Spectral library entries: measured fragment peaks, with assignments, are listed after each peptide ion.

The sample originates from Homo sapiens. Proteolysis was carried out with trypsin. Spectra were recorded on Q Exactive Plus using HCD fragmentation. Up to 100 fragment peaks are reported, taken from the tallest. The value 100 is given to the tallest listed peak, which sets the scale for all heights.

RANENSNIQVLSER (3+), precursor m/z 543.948
110.0712 ... 100
129.1023 ... 16
158.0932 ... 15 (y1-NH3)
175.1192 ... 29 (y1)
228.1349 ... 11
239.1139 ... 40
265.5004 ... 11
374.2407 ... 16
391.1940 ... 21 (y3)
471.2336 ... 14 (b4)
499.2865 ... 19
504.2774 ... 42 (y4)
505.2871 ... 14
515.2661 ... 12
526.2711 ... 19
534.7866 ... 84
535.7812 ... 45
540.2966 ... 12
603.3489 ... 43 (y5)
672.3026 ... 19 (b6)
731.4054 ... 41 (y6)
735.3915 ... 26
741.4065 ... 11
786.3457 ... 63 (b7)
787.3323 ... 14
848.4733 ... 46
902.0744 ... 11
949.5147 ... 38
950.5043 ... 14
959.4995 ... 23
1444.2883 ... 13
Est. probability: 0.99

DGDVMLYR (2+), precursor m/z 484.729
110.0711 ... 34
115.0865 ... 2
120.0808 ... 8
127.0504 ... 8
129.0657 ... 4
129.1024 ... 24
130.0863 ... 6
133.0429 ... 3
136.0756 ... 11 (immonium Y)
141.1022 ... 4
143.1182 ... 3
145.0611 ... 16 (a2)
147.1128 ... 7
159.0920 ... 4
169.0969 ... 5
169.1337 ... 21
173.0559 ... 29 (b2)
173.1283 ... 9
175.1188 ... 42 (y1)
181.0605 ... 4
183.1133 ... 3
185.1642 ... 5
186.1238 ... 5
187.1074 ... 13
197.1289 ... 10
198.0872 ... 8
201.1246 ... 3
203.1224 ... 5 (VM-CO internal)
204.1345 ... 10
211.1449 ... 4
214.1172 ... 3
216.0983 ... 17
217.1329 ... 6
223.1559 ... 7
231.1161 ... 4 (VM internal)
235.1082 ... 5
245.1337 ... 3 (ML internal)
251.1502 ... 17
253.0457 ... 4
257.1606 ... 3
270.0724 ... 5 (b3-H2O)
271.1766 ... 5
272.1260 ... 3 (GDV internal)
272.1713 ... 3
274.1547 ... 3
277.1186 ... 3
277.1549 ... 3 (LY internal)
280.1298 ... 3
283.0564 ... 6
288.0828 ... 64 (b3)
296.6626 ... 3
297.1624 ... 5
310.2153 ... 3
321.1553 ... 7 (y2-NH3)
325.1871 ... 3
338.1820 ... 20 (y2)
341.1889 ... 10 (y5 2+)
359.1571 ... 7 (a4)
361.1995 ... 15
369.5085 ... 3
369.8419 ... 4
379.2096 ... 19
387.1517 ... 6 (b4)
388.2147 ... 3
406.6912 ... 4
434.2411 ... 2 (y3-NH3)
450.2812 ... 4
451.2665 ... 43 (y3)
466.3140 ... 3
467.2998 ... 12
476.2304 ... 3
478.2760 ... 12
499.3132 ... 3
513.2649 ... 8
513.7639 ... 15
541.3063 ... 5
545.1498 ... 4
554.2725 ... 7
582.3066 ... 100 (y4)
592.3188 ... 17
603.8080 ... 6
605.2917 ... 3
612.2915 ... 2
622.3290 ... 3
653.3299 ... 3
681.3749 ... 40 (y5)
691.3871 ... 4
692.3958 ... 5
701.3459 ... 6
766.4067 ... 3
767.4073 ... 4
796.4025 ... 19 (y6)
812.3758 ... 7
813.3802 ... 8
814.3642 ... 3
829.4001 ... 9
853.4017 ... 3
863.4074 ... 3
928.4586 ... 4
929.4741 ... 5
Est. probability: 0.99

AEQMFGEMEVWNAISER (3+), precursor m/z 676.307
110.0217 ... 10
110.0719 ... 16
120.0807 ... 49 (immonium F)
129.1025 ... 36
130.0653 ... 13
134.0604 ... 8
141.1743 ... 9
142.0904 ... 8
147.1129 ... 14
150.2803 ... 8
157.1334 ... 12
159.0917 ... 89 (immonium W)
171.1493 ... 17
173.0926 ... 14 (a2)
175.1192 ... 31 (y1)
178.4475 ... 9
199.1440 ... 10
201.0871 ... 24 (b2)
201.1233 ... 11 (IS internal)
227.1735 ... 11
233.1657 ... 27
261.0908 ... 13 (EM internal)
261.1625 ... 9
262.5790 ... 8
264.7732 ... 7
284.1066 ... 9
301.1307 ... 12 (WN internal)
329.1445 ... 27 (b3)
391.1921 ... 42 (y3)
447.1636 ... 9
460.1882 ... 11 (b4)
504.2759 ... 46 (y4)
565.0018 ... 9
575.3148 ... 60 (y5)
633.8728 ... 10
689.3588 ... 88 (y6)
793.3229 ... 13 (b7)
858.4088 ... 15 (y7-NH3)
875.4365 ... 100 (y7)
974.5085 ... 25 (y8)
975.4966 ... 19
1053.3809 ... 17 (b9)
1103.5364 ... 15 (y9)
1152.4952 ... 12
Est. probability: 0.99